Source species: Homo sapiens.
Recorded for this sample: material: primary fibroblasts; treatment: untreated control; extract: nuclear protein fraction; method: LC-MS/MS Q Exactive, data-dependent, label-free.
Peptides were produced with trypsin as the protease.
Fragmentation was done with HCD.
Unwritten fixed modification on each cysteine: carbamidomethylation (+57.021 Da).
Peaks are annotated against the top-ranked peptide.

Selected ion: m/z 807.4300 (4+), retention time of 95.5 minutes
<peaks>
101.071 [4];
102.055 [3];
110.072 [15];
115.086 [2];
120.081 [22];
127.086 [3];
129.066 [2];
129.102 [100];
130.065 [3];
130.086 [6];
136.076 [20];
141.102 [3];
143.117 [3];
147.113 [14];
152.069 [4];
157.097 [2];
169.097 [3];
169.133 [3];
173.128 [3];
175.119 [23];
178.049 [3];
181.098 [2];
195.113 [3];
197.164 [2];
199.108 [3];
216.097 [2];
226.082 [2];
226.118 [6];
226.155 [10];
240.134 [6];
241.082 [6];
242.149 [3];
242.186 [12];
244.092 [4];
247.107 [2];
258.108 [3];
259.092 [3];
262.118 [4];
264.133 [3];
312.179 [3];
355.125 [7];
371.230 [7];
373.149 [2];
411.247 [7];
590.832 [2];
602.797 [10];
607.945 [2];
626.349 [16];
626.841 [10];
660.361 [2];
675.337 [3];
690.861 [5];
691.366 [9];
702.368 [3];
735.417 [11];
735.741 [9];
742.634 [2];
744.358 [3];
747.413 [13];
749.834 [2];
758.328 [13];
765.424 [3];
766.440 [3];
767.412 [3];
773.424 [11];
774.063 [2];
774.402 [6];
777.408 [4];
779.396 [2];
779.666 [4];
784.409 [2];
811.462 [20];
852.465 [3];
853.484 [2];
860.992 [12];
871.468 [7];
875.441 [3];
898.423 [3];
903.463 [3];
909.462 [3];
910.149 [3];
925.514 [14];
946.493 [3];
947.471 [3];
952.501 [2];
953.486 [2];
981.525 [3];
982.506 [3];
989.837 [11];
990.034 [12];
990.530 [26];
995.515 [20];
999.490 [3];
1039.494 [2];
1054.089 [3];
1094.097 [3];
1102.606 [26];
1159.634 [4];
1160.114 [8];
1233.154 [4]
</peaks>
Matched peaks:
y1 +R 175.119
y7 675.337
y8 +V 774.402
y11²⁺ +HIR 590.832
y12²⁺ +A 626.349
y13²⁺ +E 690.861
y14²⁺ +L 747.413
y15²⁺ +K 811.462
y16²⁺ +V 860.992
y17²⁺ +E 925.514
y18²⁺ +E 990.034
y18³⁺ 660.361
y19²⁺ +K 1054.089
y20²⁺ +P 1102.606
y20³⁺ 735.417
y21²⁺ +N 1159.634
y21³⁺ 773.424
y22²⁺ +F 1233.154
y23³⁺ +F 871.468
y25³⁺ +EN 952.501
y26³⁺ +E 995.515
b2 +LK 242.186
b3 +E 371.230
y18-NH3²⁺ 981.525
y20-NH3²⁺ 1094.097
b6-NH3 744.358
internal-AG-CO 101.071
internal-AG 129.066
internal-EN-CO 216.097
internal-EN-H2O 226.082
internal-PK 226.155
internal-EE-H2O 241.082
internal-EN 244.092
internal-EE 259.092
internal-NF 262.118
imm E 102.055
imm H 110.072
imm F 120.081
y13²⁺ M+1 691.366
y18²⁺ M+1 990.530
Top candidate: LKEENFFNPKEEVKLEAHIRVPSSTAGR via the M+1 peak
P(correct): 70%
Could also be: LKEEN(+0.98)FFNPKEEVKLEAHIRVPSSTAGR - 10%; LKEENFFN(+0.98)PKEEVKLEAHIRVPSSTAGR - 10%
Source protein: Insulin-like growth factor 2 mRNA-binding protein 2 (IGF2BP2, Q9Y6M1) | Protein positions: 496-523